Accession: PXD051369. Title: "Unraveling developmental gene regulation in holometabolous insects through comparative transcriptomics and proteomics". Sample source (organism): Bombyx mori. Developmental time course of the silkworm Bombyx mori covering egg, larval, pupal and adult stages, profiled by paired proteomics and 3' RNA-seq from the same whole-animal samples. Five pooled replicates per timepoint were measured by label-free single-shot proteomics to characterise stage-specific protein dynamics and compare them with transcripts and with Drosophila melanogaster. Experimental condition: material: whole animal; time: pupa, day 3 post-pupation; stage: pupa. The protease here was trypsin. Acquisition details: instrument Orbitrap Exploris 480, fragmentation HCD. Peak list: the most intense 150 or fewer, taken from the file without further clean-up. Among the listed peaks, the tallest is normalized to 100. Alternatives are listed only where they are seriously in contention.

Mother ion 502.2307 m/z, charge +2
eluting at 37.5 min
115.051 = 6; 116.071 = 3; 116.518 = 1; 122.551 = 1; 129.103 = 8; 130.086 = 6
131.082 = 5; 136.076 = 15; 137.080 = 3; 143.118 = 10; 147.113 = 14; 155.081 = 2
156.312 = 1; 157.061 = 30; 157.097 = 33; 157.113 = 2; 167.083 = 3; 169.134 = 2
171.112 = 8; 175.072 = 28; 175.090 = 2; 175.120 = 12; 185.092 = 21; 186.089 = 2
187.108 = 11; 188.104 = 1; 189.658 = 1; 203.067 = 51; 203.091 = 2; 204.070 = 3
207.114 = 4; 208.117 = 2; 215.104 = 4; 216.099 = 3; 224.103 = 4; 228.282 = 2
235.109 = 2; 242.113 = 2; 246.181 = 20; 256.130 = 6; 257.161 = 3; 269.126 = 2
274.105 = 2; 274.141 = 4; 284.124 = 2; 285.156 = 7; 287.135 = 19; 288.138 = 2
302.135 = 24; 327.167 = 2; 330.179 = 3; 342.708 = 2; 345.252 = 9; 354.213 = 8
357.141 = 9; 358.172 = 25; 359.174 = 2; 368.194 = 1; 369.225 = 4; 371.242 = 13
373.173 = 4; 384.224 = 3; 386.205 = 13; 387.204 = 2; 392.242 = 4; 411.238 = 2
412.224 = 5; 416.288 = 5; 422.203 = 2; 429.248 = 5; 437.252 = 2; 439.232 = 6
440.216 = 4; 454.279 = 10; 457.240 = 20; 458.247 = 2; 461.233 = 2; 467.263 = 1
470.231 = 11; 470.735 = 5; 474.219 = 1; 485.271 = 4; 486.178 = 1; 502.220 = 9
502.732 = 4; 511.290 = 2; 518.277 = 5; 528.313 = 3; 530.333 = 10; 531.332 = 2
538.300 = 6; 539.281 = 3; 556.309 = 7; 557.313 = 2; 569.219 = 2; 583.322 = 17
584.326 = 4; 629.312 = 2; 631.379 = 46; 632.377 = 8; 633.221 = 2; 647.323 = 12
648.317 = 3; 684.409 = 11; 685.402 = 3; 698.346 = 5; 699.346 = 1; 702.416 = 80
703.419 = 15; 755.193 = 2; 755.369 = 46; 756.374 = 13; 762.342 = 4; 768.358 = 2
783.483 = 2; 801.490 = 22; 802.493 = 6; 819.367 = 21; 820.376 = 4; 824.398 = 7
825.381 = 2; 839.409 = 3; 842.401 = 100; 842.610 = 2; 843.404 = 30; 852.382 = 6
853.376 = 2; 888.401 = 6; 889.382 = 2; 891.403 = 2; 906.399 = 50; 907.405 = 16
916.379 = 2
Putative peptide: PSGDEM[+15.9949]PVR
Estimated confidence: 0.99
Elemental formula: C40H66N12O16S | Share of listed intensity explained: 39% | Cleavages seen: 7 of 8 | Precursor neutral mass: 1002.447 Da | Termini: one end was not made by the enzyme | Order not fixed by the main ion series: P7-V8
Matched peaks: y8-CH4SO 842.401 | y8 906.399 | y7-CH4SO 755.369 | a2 157.097 | y8-CH4SO+i 843.404 | y7 819.367 | b2 185.092 | y5-CH4SO 583.322 | y8+i 907.405 | y7-CH4SO+i 756.374 | y3 371.242 | y1 175.120 | y5 647.323 | p-CH4SO^2 470.231 | y4-CH4SO 454.279 | b4 357.141 | y3-NH3 354.213 | y6-CH4SO 698.346 | p-CH4SO^2+i 470.735 | y4 518.277 | y7+i 820.376 | y5-CH4SO+i 584.326 | b3-H2O 224.103 | y6 762.342 | y2-NH3 257.161 | b2-H2O 167.083 | b3 242.113 | y8-NH3 889.382 | b6 633.221 | b6-CH4SO 569.219 | y5-H2O 629.312 | y6-CH4SO+i 699.346 | b5 486.178